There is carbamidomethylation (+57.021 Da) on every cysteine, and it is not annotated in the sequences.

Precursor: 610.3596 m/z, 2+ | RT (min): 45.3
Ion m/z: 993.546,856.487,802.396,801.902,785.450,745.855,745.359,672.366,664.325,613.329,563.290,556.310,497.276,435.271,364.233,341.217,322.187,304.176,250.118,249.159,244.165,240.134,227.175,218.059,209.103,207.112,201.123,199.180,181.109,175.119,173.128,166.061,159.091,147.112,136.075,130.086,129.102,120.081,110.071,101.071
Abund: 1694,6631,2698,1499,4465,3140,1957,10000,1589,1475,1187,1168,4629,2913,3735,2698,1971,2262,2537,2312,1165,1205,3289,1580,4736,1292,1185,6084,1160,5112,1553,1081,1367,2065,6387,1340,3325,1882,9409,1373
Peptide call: LIHALPASLER
Chance of being right: 99%
Modifications: none
Theoretical neutral mass: 1218.7085 Da
Matched intensity: 59%
Backbone bonds with an ion: 5 of 10
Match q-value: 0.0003
Source protein: fMet-Leu-Phe receptor (FPR1, P21462)
Location: 312-322
Species: Homo sapiens
Fragment assignments:
175.119 → y1
672.366 → y6
785.450 → y7
856.487 → y8
993.546 → y9
497.276 → y9(2+)
227.175 → b2
364.233 → b3
435.271 → b4
199.180 → a2
173.128 → int(SL-28)
181.109 → int(HA-28)
201.123 → int(SL)
209.103 → int(HA)
322.187 → int(IHA)
110.071 → Imm-H

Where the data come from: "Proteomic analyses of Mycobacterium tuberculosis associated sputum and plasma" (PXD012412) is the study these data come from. The study covers Mycobacterium tuberculosis and Homo sapiens. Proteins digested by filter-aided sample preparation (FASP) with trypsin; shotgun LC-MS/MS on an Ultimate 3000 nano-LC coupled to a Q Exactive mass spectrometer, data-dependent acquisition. Experimental condition: extract: FASP tryptic digest. The proteins were cleaved with trypsin. The instrument in this experiment was Q Exactive; ions were fragmented by HCD.